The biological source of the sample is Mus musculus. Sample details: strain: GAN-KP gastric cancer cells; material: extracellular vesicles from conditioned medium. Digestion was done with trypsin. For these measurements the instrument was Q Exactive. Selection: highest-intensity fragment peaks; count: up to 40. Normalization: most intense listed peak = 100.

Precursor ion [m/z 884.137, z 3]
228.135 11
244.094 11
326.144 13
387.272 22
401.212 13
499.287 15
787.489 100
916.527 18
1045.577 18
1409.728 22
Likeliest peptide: VLSQAPSPLYSVEFSEEPFGVIVR
Estimated confidence: 60%
Runners-up: another sequence or form (40%)
Fragment matches: 387.27 y3, 499.29 b5, 787.49 y7, 916.53 y8, 1045.58 y9